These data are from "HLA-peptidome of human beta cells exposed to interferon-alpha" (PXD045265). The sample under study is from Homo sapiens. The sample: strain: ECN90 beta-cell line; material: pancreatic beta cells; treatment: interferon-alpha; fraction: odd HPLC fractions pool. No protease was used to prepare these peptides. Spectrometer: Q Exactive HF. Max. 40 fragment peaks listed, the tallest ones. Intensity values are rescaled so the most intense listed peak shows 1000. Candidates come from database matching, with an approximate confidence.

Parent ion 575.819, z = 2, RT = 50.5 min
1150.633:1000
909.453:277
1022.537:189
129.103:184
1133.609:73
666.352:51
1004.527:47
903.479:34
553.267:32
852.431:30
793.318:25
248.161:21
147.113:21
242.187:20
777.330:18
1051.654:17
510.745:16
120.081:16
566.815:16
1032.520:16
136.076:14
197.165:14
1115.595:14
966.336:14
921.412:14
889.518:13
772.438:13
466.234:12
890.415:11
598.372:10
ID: KLGWLSSMTK, 99%
Formula: C52H87N13O14S; Calculated monoisotopic mass: 1149.6216 Da; Share of listed intensity explained: 88%; Taxon: Homo sapiens; Measured neutral mass: 1149.623 Da; Order not fixed by the main ion series: none
Peak labels:
1150.633:1000 = p
909.453:277 = y8
1022.537:189 = y9
129.103:184 = y1-18
1133.609:73 = unknown
666.352:51 = y6
1004.527:47 = b9
903.479:34 = b8
553.267:32 = y5
852.431:30 = y7
793.318:25 = unknown
248.161:21 = y2
147.113:21 = y1
242.187:20 = b2
777.330:18 = unknown
1051.654:17 = unknown
510.745:16 = unknown
120.081:16 = unknown
566.815:16 = p-18^2+
1032.520:16 = unknown
136.076:14 = unknown
197.165:14 = unknown
1115.595:14 = unknown
966.336:14 = unknown
921.412:14 = unknown
889.518:13 = unknown
772.438:13 = b7
466.234:12 = y4
890.415:11 = unknown
598.372:10 = b5